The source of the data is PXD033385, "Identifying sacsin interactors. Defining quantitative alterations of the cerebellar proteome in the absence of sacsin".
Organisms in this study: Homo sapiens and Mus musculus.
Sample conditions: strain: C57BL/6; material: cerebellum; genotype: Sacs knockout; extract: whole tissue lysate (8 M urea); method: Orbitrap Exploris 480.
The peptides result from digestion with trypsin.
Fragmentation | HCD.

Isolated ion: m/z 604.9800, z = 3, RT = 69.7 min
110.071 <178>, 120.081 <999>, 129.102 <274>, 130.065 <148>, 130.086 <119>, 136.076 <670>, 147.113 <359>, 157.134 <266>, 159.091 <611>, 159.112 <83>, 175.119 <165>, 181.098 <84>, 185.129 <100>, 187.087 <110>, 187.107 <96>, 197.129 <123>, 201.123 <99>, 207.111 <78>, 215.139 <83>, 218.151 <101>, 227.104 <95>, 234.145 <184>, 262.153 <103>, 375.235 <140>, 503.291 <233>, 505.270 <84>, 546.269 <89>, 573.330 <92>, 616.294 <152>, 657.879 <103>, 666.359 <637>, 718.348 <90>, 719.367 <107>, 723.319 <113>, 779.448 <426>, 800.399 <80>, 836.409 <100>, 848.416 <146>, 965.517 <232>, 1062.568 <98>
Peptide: VSLEQQYWLYQLSR
Confidence: 99%
Close rivals: n/a
Mass error: -1.4 ppm
Order not fixed by the main ion series: V1-S2, L3-Y7
Fragment annotation: imm(Y) at 136.076 | imm(W) at 159.091 | a2 at 159.112 | y1 at 175.119 | b2 at 187.107 | int. SL at 201.123 | y2 at 262.153 | y3 at 375.235 | y4 at 503.291 | y5 at 666.359 | y6 at 779.448 | b7 at 848.416 | y7 at 965.517